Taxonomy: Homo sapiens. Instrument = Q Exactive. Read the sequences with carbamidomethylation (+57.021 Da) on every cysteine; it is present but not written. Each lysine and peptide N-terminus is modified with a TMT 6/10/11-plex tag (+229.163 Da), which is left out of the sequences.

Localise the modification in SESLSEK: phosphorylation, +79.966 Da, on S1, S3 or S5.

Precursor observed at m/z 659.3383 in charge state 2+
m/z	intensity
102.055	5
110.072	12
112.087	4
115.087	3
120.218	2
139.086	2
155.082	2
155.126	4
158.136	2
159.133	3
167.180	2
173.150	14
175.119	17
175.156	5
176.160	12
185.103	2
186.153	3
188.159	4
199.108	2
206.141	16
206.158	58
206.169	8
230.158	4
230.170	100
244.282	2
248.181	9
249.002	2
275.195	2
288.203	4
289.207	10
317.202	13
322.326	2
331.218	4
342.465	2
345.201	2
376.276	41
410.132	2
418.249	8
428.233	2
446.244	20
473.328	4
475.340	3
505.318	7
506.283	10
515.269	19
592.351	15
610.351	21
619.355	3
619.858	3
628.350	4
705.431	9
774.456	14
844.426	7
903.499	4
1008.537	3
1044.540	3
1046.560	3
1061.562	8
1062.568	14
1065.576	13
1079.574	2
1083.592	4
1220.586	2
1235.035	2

Checked against b1 at 317.202 and b2 at 446.244: S3 fits, no fit for S1. Checked against y3 at 592.351 and y4 at 705.431: S3 fits, no fit for S5. The modified residue is S3: SES(ph)LSEK.

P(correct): 0.99
Peak labels:
m/z 102.055: imm(E)
m/z 230.170: whole tag
m/z 289.207: a1
m/z 317.202: b1
m/z 376.276: y1
m/z 410.132: ES(ph)L internal
m/z 418.249: a2
m/z 428.233: b2-H2O
m/z 446.244: b2
m/z 505.318: y2
m/z 515.269: b3-H3PO4
m/z 592.351: y3
m/z 610.351: precursor-H3PO4^2
m/z 628.350: b4-H3PO4
m/z 705.431: y4
m/z 774.456: y5-H3PO4
m/z 844.426: b6-H3PO4
m/z 903.499: y6-H3PO4